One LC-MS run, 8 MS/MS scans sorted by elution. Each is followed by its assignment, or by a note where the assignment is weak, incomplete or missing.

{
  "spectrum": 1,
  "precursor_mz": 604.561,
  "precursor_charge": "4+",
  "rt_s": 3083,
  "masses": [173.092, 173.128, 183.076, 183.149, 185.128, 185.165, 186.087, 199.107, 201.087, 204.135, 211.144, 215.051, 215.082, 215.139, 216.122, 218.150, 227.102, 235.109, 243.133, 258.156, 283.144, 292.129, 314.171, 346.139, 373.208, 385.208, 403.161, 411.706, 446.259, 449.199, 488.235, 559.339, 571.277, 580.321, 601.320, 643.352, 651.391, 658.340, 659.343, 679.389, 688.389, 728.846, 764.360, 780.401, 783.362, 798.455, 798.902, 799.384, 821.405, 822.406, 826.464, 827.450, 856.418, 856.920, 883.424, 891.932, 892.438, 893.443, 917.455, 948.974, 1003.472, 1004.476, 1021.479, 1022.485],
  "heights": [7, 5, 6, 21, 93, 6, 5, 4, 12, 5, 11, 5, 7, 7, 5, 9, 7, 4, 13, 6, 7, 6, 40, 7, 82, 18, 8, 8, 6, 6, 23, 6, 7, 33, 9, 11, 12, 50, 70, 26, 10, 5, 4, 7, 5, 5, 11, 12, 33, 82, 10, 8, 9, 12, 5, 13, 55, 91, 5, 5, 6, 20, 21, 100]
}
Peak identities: b2 = 186.087 | y2 = 204.135 | y4 = 446.259 | y5 = 559.339 | y6 = 688.389 | b15^2 = 728.846 | b16^2 = 764.360 | y18-17^2 = 893.443
Best hit: ANLADKM(ox)SHISTGGGASLELLEGK
Match probability: 60%
Alternative assignments: none in contention
Probably co-isolated: ALEAYGLDPEK (2+, m/z 603.31): b2 = 185.128 | b3 = 314.171 | y3 = 373.208 | b4 = 385.208 | y4 = 488.235 | y5 = 601.320 | y6 = 658.340 | y7 = 821.405 | y8 = 892.438 | y9 = 1021.479

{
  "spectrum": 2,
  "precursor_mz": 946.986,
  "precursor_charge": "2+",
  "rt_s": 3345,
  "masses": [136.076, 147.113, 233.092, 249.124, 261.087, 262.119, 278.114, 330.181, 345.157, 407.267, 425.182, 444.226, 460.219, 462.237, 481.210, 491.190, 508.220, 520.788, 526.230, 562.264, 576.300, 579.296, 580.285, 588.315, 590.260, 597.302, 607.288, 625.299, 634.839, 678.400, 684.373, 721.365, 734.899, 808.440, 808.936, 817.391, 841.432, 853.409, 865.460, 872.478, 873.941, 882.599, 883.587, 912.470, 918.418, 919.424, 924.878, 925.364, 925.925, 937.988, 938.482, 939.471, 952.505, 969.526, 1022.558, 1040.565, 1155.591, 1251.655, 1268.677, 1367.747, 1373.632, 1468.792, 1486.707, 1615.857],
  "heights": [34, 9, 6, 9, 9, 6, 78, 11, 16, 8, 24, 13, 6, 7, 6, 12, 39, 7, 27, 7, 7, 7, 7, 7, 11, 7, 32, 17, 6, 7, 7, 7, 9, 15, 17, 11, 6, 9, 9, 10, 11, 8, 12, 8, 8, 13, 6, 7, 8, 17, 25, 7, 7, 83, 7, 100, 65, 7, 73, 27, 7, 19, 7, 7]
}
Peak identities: immonium Y = 136.076 | y1 = 147.113 | FT internal = 249.124 | b2-17 = 261.087 | NF internal = 262.119 | b2 = 278.114 | y3 = 407.267 | b3 = 425.182 | NFTV internal = 462.237 | b4-18 = 508.220 | y9^2 = 520.788 | b4 = 526.230 | a5 = 597.302 | b5-18 = 607.288 | b5 = 625.299 | y11^2 = 634.839 | y5 = 678.400 | y12^2 = 684.373 | y13^2 = 734.899 | y14^2 = 808.440 | y14^2 M+1 = 808.936 | b14^2 = 817.391 | b7 = 853.409 | y15^2 = 865.460 | y7 = 872.478 | b15^2 = 873.941 | precursor-18^2 = 937.988 | precursor-17^2 = 938.482 | y8-17 = 952.505 | y8 = 969.526 | y9-18 = 1022.558 | y9 = 1040.565 | y10 = 1155.591 | y11-17 = 1251.655 | y11 = 1268.677 | y12 = 1367.747 | y13 = 1468.792 | b13 = 1486.707 | y14 = 1615.857
Best hit: YNFTVIDAPGHRDFIK
Match probability: 99%
Alternative assignments: none in contention
Chemical formula: C88H129N23O24
Calculated monoisotopic mass: 1891.9581 Da
Backbone bonds with an ion: 13 of 15
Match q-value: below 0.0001

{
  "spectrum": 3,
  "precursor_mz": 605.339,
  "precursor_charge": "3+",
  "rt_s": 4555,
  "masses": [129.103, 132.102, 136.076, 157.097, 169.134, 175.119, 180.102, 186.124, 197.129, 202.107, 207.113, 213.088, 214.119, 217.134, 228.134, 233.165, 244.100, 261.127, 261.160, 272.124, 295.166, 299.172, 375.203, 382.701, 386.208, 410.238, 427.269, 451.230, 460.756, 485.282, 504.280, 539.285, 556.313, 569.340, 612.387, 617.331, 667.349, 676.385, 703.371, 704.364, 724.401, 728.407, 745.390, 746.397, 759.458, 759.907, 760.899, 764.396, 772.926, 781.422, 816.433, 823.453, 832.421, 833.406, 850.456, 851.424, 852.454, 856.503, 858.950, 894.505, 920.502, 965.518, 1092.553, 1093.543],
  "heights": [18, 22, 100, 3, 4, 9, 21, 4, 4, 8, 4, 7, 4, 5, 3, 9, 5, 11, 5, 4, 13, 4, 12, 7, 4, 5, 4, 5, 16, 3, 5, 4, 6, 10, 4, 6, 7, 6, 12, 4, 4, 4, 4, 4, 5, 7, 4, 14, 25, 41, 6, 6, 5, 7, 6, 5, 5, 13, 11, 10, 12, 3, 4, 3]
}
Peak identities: y1 = 175.119 | b7-17^2 = 382.701 | y7^2 = 460.756 | b5 = 569.340 | y5-64 = 612.387 | y5 = 676.385 | PFQM(ox)LL internal = 746.397 | y6-64 = 759.458 | b7-17 = 764.396 | b7 = 781.422 | y6 = 823.453 | y7-64 = 856.503 | b8 = 894.505 | y7 = 920.502
Best hit: IREAVPDIPFQM(ox)LLR
Match probability: 95%
Alternative assignments: none in contention
Chemical formula: C82H136N22O22S
Calculated monoisotopic mass: 1812.9920 Da
Backbone bonds with an ion: 6 of 14
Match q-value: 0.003

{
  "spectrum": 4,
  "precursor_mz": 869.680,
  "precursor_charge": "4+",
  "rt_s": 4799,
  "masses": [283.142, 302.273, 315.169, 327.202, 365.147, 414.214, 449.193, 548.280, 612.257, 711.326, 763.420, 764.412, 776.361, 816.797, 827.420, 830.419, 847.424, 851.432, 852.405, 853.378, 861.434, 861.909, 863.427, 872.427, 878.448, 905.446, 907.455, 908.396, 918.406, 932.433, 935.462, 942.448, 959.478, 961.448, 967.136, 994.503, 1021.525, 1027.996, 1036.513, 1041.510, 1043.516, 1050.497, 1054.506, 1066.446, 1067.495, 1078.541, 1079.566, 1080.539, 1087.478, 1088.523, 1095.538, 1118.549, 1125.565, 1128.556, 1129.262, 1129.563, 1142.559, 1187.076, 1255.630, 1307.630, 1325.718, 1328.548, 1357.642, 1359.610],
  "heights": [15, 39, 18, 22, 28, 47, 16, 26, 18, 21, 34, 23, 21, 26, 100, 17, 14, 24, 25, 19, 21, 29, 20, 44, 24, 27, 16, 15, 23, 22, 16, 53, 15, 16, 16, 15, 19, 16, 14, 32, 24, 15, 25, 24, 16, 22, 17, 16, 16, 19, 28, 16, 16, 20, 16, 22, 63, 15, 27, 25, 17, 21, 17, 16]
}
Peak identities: b3 = 327.202 | NSY internal = 365.147 | y7^2 = 414.214 | y7-64 = 763.420 | y7 = 827.420 | y8-64 = 878.448 | y15^2 = 905.446 | y8 = 942.448 | b8-17 = 959.478 | y24^3 = 967.136 | y9 = 1041.510 | y26^3 = 1050.497 | y27^3 = 1088.523 | y10 = 1142.559 | y11 = 1255.630 | y22^2 = 1307.630
Best hit: VLNSYWVNQDATFKYYEVITVDPSHM(ox)AIR
Match probability: 90%
Alternative assignments: none in contention
Chemical formula: C159H235N39O47S
Calculated monoisotopic mass: 3474.6918 Da
Backbone bonds with an ion: 10 of 28
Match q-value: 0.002

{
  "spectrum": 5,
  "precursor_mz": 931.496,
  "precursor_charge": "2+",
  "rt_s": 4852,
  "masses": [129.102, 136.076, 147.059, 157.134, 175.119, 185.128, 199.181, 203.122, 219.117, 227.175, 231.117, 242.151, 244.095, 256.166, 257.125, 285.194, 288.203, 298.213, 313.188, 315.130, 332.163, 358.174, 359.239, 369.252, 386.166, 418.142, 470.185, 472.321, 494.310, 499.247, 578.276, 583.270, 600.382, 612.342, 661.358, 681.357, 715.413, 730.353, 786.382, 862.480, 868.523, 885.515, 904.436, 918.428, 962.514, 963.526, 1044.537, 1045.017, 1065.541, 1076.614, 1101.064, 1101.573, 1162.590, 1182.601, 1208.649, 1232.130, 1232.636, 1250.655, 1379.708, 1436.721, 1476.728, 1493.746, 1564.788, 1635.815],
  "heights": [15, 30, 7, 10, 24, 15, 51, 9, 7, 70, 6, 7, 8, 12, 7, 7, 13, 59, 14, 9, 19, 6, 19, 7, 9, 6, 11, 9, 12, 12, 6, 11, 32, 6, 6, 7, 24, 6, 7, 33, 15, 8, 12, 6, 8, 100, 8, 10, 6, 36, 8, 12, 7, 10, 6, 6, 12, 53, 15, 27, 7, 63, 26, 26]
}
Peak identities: LA-28 internal = 157.134 | y1 = 175.119 | LA internal = 185.128 | a2 = 199.181 | b2 = 227.175 | QL internal = 242.151 | DQ internal = 244.095 | LAA internal = 256.166 | AAGG internal = 257.125 | y2 = 288.203 | b3 = 298.213 | QLA internal = 313.188 | y3 = 359.239 | b4 = 369.252 | GGE(me)C(cam) internal = 418.142 | y4 = 472.321 | y5 = 600.382 | y11-18^2 = 681.357 | y6 = 715.413 | b8 = 786.382 | y7 = 862.480 | y8 = 963.526 | y9 = 1076.614 | y11 = 1379.708 | y12 = 1436.721 | y13-17 = 1476.728 | y13 = 1493.746 | y14 = 1564.788 | y15 = 1635.815
Best hit: ILAAGGE(me)C(cam)ITFDQLALR
Match probability: 90%
Alternative assignments: none in contention
Chemical formula: C82H136N22O25S
Calculated monoisotopic mass: 1860.9768 Da
Backbone bonds with an ion: 14 of 16

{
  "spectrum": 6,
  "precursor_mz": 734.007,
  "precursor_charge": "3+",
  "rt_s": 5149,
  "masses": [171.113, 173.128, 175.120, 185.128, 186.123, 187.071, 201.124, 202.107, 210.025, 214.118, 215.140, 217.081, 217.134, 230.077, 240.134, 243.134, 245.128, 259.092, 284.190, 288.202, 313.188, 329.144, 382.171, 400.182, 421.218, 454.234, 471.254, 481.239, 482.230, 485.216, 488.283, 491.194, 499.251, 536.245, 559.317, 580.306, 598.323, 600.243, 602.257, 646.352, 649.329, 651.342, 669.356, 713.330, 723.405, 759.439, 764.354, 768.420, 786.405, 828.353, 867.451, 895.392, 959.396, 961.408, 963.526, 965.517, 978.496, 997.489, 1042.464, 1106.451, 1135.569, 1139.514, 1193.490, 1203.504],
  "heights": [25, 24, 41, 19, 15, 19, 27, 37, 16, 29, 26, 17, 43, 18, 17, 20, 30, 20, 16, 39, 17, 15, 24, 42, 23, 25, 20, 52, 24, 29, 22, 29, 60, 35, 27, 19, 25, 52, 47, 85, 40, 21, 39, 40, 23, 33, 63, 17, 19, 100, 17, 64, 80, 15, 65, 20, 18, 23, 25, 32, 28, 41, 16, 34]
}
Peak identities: VA internal = 171.113 | y1 = 175.120 | VN-28 internal = 186.123 | b2 = 187.071 | VN internal = 214.118 | PF-28 internal = 217.134 | ND internal = 230.077 | PF internal = 245.128 | VNV internal = 313.188 | VND internal = 329.144 | b4-18 = 382.171 | b4 = 400.182 | y3-64 = 421.218 | a5 = 471.254 | b5-18 = 481.239 | b5-17 = 482.230 | y3 = 485.216 | DPFM internal = 491.194 | b5 = 499.251 | y4-64 = 536.245 | b6-18 = 580.306 | b6 = 598.323 | y4 = 600.243 | y9^2 = 602.257 | y5-64 = 649.329 | b7-18 = 651.342 | b7 = 669.356 | y5 = 713.330 | y6-64 = 764.354 | b8 = 768.420 | y6 = 828.353 | y7-64 = 895.392 | y7 = 959.396 | b10 = 997.489 | y8-64 = 1042.464 | y8 = 1106.451 | y9-64 = 1139.514 | y9 = 1203.504
Best hit: EGVNVVAVNDPFMDIDYM(ox)R
Match probability: 99%
Alternative assignments: none in contention
Chemical formula: C95H146N24O32S2
Calculated monoisotopic mass: 2198.9976 Da
Backbone bonds with an ion: 14 of 18
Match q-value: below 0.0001

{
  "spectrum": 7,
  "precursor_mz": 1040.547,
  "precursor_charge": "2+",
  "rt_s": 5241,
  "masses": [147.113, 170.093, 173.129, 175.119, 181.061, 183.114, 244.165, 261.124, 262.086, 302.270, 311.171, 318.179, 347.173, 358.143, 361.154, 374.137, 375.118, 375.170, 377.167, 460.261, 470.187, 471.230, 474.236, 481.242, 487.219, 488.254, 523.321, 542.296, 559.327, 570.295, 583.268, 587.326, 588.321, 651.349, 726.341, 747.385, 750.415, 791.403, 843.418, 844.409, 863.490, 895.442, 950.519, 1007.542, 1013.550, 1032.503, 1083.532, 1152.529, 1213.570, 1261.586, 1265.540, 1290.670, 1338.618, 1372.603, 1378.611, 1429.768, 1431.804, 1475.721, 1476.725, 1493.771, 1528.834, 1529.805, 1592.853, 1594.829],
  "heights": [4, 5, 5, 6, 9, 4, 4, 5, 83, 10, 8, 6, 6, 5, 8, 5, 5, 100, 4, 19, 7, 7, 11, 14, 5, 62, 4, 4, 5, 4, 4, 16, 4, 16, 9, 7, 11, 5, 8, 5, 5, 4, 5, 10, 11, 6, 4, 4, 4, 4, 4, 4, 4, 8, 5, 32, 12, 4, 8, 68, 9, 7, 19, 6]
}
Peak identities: y1 = 147.113 | b2 = 262.086 | b3-64 = 311.171 | y3 = 318.179 | a3 = 347.173 | b3-17 = 358.143 | PEM(ox) internal = 374.137 | b3 = 375.170 | a4 = 460.261 | b4-17 = 471.230 | y4 = 481.242 | b4 = 488.254 | b5-64 = 523.321 | a5 = 559.327 | b5-17 = 570.295 | b5 = 587.326 | y6 = 651.349 | y14^2 = 747.385 | y7 = 750.415 | y8 = 863.490 | y9 = 950.519 | y10 = 1007.542 | b13 = 1429.768 | y14-17 = 1476.725 | y14 = 1493.771 | y15-64 = 1528.834 | y15 = 1592.853
Best hit: NM(ox)LIVPEM(ox)IGSIVGIYNGK
Match probability: 99%
Alternative assignments: none in contention
Chemical formula: C92H154N22O28S2
Calculated monoisotopic mass: 2079.0744 Da
Backbone bonds with an ion: 12 of 18
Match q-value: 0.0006

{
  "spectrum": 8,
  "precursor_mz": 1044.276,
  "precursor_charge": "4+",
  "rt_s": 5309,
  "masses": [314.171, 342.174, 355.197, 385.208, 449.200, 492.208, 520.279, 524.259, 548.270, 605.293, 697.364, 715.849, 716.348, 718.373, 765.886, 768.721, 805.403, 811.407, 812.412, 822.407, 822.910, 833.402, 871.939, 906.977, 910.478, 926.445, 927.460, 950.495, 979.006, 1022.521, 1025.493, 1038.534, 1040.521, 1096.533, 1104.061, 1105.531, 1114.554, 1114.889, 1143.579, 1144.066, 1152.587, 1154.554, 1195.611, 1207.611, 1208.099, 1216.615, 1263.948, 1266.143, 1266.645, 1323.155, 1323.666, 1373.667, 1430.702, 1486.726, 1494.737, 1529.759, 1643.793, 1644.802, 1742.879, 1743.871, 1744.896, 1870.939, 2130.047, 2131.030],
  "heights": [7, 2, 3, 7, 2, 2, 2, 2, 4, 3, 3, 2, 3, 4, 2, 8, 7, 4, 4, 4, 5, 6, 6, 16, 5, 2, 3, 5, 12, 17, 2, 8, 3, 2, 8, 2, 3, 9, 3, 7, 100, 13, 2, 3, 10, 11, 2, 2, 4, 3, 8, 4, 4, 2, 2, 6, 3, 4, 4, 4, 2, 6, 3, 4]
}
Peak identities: b3 = 314.171 | NVQ internal = 342.174 | PEK internal = 355.197 | b4 = 385.208 | YGLD internal = 449.200 | PYSGS internal = 492.208 | a5 = 520.279 | y4 = 524.259 | b5 = 548.270 | b6 = 605.293 | PEKWGV internal = 697.364 | b13^2 = 715.849 | b13^2 M+1 = 716.348 | b7 = 718.373 | y21^3 = 768.721 | a8 = 805.403 | y22^3 = 811.407 | b15^2 = 822.407 | b15^2 M+1 = 822.910 | b8 = 833.402 | b16^2 = 871.939 | y16^2 = 906.977 | b17-17^2 = 927.460 | y17^2 = 950.495 | y18^2 = 979.006 | y19^2 = 1022.521 | y20^2 = 1104.061 | y30^3 = 1114.554 | y30^3 M+1 = 1114.889 | y21-18^2 = 1143.579 | y21-17^2 = 1144.066 | y21^2 = 1152.587 | y22-18^2 = 1207.611 | y22-17^2 = 1208.099 | y22^2 = 1216.615 | y34^3 = 1263.948 | y23^2 = 1266.143 | y23^2 M+1 = 1266.645 | y24^2 = 1323.155 | b12 = 1373.667 | b13 = 1430.702 | b14 = 1529.759 | b15 = 1643.793 | b15 M+1 = 1644.802 | b16 = 1742.879 | b16 M+1 = 1743.871 | b17 = 1870.939 | b19 = 2131.030
Best hit: ALEAYGLDPEKWGVNVQPYSGSPANFAAYTALLRPHDR
Match probability: 90%
Alternative assignments: none in contention
Chemical formula: C190H281N51O56
Calculated monoisotopic mass: 4173.0708 Da
Backbone bonds with an ion: 18 of 37
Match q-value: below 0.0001

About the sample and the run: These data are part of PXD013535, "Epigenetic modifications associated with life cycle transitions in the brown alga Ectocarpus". Derived from Ectocarpus siliculosus. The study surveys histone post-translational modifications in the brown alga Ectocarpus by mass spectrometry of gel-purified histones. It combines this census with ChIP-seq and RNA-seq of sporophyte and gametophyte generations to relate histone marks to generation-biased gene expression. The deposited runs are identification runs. Experimental condition: strain: Ec32; material: histones from isolated nuclei; extract: acid-extracted histones, SDS-PAGE gel band, protease digest. The digesting enzyme was trypsin. These are HCD spectra acquired on Q Exactive HF-X.